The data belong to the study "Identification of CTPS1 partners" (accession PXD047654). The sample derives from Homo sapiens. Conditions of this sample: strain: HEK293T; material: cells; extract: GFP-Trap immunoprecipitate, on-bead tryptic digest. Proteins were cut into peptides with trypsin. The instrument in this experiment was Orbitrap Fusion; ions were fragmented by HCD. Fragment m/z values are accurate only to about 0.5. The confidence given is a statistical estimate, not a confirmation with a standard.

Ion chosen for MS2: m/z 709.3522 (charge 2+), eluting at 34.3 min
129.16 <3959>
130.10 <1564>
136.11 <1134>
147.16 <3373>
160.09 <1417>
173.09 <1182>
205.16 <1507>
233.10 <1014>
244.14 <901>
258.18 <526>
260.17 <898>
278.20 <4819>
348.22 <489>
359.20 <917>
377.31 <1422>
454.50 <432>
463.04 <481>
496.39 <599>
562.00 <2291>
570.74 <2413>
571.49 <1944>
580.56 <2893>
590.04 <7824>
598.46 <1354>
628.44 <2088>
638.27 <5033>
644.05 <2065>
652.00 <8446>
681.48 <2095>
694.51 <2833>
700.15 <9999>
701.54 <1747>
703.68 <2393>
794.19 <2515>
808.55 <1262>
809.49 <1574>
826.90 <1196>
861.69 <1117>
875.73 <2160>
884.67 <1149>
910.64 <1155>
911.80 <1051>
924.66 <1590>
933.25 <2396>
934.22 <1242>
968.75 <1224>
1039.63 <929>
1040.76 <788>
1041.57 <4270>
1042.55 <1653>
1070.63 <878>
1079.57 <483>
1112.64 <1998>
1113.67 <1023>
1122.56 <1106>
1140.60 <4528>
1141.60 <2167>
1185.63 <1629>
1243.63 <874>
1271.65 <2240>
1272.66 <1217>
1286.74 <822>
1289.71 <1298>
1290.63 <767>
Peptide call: MTDFDRFKVMK (confidence 99%)
Modified residues: none; Chemical formula: C63H100N16O17S2; Explained intensity: 42%; Cleavages seen: 7 of 10; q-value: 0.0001; Protein's organism: Homo sapiens
Fragment matches: y1 +K = 147.16, y2 +M = 278.20, y3 +V = 377.31, y6 +RFK = 808.55, y8 +FD = 1070.63, y9 +D = 1185.63, y10 +T = 1286.74, y10++ = 644.05, b2 +MT = 233.10, b3 +D = 348.22, b8 = 1041.57, b9 +V = 1140.60, b10 +M = 1271.65, y1-H2O = 129.16, y2-H2O = 260.17, y3-H2O = 359.20, b9-H2O = 1122.56, a2 = 205.16, a9 = 1112.64, a10 = 1243.63, parent-H2O++ = 700.15, b8 M+1 = 1042.55, b9 M+1 = 1141.60, b10 M+1 = 1272.66